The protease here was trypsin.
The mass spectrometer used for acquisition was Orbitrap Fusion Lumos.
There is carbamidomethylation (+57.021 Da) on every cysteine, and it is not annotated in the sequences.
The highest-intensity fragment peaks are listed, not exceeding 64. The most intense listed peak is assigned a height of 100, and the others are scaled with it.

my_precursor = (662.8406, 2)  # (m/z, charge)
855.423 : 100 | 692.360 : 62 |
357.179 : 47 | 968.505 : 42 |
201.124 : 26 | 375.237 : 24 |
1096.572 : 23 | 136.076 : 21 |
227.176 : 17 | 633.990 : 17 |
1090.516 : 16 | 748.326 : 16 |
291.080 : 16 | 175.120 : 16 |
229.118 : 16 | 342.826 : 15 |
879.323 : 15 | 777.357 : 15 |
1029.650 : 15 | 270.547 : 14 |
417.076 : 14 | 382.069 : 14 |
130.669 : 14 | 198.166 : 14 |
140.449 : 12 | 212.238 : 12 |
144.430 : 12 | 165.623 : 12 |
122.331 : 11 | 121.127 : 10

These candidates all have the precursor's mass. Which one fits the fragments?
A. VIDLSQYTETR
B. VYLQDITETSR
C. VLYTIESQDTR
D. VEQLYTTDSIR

Choose D, VEQLYTTDSIR.

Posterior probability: 0.99
Interpreted peaks: Imm-Y (136.076), y1+ (175.120), a2+ (201.124), b2+ (229.118), b3+ (357.179), y3+ (375.237), y6+ (692.360), y7+ (855.423), y8+ (968.505), y9+ (1096.572)